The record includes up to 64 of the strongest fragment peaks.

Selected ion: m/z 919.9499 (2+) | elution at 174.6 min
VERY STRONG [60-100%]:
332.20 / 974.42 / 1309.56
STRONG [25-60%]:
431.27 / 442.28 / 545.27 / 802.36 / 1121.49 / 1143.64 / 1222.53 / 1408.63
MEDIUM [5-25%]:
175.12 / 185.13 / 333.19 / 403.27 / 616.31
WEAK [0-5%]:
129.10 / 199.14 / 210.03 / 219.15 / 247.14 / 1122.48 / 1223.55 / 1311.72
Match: ALFVVSTFGDGEAPDSAR, almost certain, 99%
PTMs: none | Matched intensity: 85% | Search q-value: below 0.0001 | Observed mass: 1837.885 Da
Fragment ions: 175.12 [y1] | 185.13 [b2] | 199.14 [internal VV] | 219.15 [internal FV-CO] | 247.14 [internal FV] | 332.20 [b3] | 333.19 [y3] | 403.27 [a4] | 431.27 [b4] | 545.27 [y5] | 616.31 [y6] | 802.36 [y8] | 974.42 [y10] | 1121.49 [y11] | 1222.53 [y12] | 1309.56 [y13] | 1408.63 [y14]

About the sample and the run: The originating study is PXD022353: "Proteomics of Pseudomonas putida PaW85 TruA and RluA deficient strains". Sampled organism(s): Pseudomonas putida KT2440. Recorded for this sample: strain: PaW85 (KT2440 isogenic); material: whole cells; genotype: rluA deletion; medium: M9 glucose + casamino acids; time: mid-log phase. The peptides result from digestion with trypsin. Spectra were acquired on LTQ Orbitrap XL.